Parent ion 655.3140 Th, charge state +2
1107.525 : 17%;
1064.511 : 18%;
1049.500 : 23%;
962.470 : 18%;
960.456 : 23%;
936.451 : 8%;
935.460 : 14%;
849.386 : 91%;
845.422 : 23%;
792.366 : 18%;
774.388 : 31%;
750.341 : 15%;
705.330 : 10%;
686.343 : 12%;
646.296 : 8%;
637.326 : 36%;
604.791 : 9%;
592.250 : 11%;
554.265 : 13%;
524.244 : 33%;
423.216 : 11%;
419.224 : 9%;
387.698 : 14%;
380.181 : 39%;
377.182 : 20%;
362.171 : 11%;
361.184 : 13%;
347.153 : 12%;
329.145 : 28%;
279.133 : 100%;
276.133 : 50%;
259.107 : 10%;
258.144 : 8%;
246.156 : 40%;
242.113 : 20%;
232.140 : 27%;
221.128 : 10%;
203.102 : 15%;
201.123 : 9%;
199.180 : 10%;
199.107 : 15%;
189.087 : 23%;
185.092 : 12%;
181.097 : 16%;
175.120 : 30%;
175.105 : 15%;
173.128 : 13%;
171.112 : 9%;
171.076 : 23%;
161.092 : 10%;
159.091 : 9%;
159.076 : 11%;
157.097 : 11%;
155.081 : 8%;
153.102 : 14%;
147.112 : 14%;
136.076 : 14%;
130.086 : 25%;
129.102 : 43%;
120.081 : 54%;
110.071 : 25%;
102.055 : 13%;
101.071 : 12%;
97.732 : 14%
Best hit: TTFDAHIYEGR (confidence 99%)
Modified residues: none
Mass error: +2.7 ppm
Share of listed intensity explained: 33%
From protein: Protein kinase C delta type (Prkcd, P28867)
Position in protein: 57-67
Precursor neutral mass: 1308.613 Da
Fragment ions:
1107.525 : 17% "y9";
1064.511 : 18% "n/a";
1049.500 : 23% "n/a";
962.470 : 18% "n/a";
960.456 : 23% "y8";
936.451 : 8% "n/a";
935.460 : 14% "n/a";
849.386 : 91% "n/a";
845.422 : 23% "y7";
792.366 : 18% "n/a";
774.388 : 31% "y6";
750.341 : 15% "n/a";
705.330 : 10% "n/a";
686.343 : 12% "n/a";
646.296 : 8% "parent-18^2";
637.326 : 36% "y5";
604.791 : 9% "y10^2";
592.250 : 11% "n/a";
554.265 : 13% "y9^2";
524.244 : 33% "y4";
423.216 : 11% "y7^2";
419.224 : 9% "n/a";
387.698 : 14% "y6^2";
380.181 : 39% "n/a";
377.182 : 20% "n/a";
362.171 : 11% "n/a";
361.184 : 13% "y3";
347.153 : 12% "n/a";
329.145 : 28% "n/a";
279.133 : 100% "n/a";
276.133 : 50% "n/a";
259.107 : 10% "n/a";
258.144 : 8% "n/a";
246.156 : 40% "n/a";
242.113 : 20% "n/a";
232.140 : 27% "y2";
221.128 : 10% "n/a";
203.102 : 15% "b2";
201.123 : 9% "n/a";
199.180 : 10% "n/a";
199.107 : 15% "n/a";
189.087 : 23% "n/a";
185.092 : 12% "b2-18";
181.097 : 16% "n/a";
175.120 : 30% "y1";
175.105 : 15% "a2";
173.128 : 13% "n/a";
171.112 : 9% "n/a";
171.076 : 23% "n/a";
161.092 : 10% "n/a";
159.091 : 9% "n/a";
159.076 : 11% "n/a";
157.097 : 11% "n/a";
155.081 : 8% "n/a";
153.102 : 14% "n/a";
147.112 : 14% "n/a";
136.076 : 14% "immonium Y";
130.086 : 25% "n/a";
129.102 : 43% "n/a";
120.081 : 54% "immonium F";
110.071 : 25% "immonium H";
102.055 : 13% "immonium E";
101.071 : 12% "n/a";
97.732 : 14% "n/a"
Another precursor seems to contribute: TSASIGSLC[Carbamidomethyl]ADAR (2+), giving b2 189.087, y2 246.156, b4 347.153, y5 592.250, y6 705.330, y7 792.366, y8 849.386, y9 962.470, y10 1049.500

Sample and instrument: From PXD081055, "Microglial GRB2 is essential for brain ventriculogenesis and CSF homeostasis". Origin (species): Mus musculus. Whole brain lysed in RIPA, reduced, alkylated, chloroform/methanol precipitated, LysC/trypsin digested, C18 desalted; nanoLC (nanoACQUITY C18, 180 min gradient) on Q Exactive Plus, data-dependent top-20 HCD, label-free quantification. The sample: material: whole brain; genotype: wild type (Grb2 fl/fl control). The proteins were cleaved with trypsin. Instrument: Q Exactive Plus (fragmentation by HCD).